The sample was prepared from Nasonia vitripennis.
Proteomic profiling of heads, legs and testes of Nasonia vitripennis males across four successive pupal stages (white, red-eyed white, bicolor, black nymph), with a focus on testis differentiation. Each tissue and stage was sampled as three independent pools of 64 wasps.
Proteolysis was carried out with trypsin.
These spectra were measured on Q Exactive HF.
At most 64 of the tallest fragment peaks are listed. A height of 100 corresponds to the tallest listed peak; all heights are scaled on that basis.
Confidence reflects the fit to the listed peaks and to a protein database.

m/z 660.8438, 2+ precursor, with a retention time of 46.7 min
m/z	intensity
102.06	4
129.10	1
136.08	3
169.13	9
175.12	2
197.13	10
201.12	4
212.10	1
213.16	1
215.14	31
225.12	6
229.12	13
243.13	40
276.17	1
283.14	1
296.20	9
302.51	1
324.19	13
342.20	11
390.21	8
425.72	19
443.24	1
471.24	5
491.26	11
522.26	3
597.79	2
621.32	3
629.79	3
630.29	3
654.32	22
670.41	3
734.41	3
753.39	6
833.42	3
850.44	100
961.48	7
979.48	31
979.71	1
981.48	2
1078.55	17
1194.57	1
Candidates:
* ELVEPVYTGTGR - secure
PTMs: none
Elemental formula: C58H93N15O20
Calculated monoisotopic mass: 1319.6721 Da
Matched intensity: 90%
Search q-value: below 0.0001
Protein: Proteasome inhibitor PI31 subunit (100122261, A0A7M7G7Z4)
Taxon: Nasonia vitripennis
Residues the ladder does not order: E1-L2, G9-G11
Labelled peaks:
102.06  a1
136.08  Y immonium
169.13  int PV-CO
175.12  y1
197.13  int PV
201.12  int VE-CO
213.16  int LV
215.14  a2
225.12  b2-H2O
229.12  int VE
243.13  b2
324.19  b3-H2O
342.20  b3
390.21  y4
425.72  y8(2+)
471.24  b4
491.26  y5
654.32  y6
753.39  y7
833.42  y8-NH3
850.44  y8
961.48  y9-H2O
979.48  y9
1078.55  y10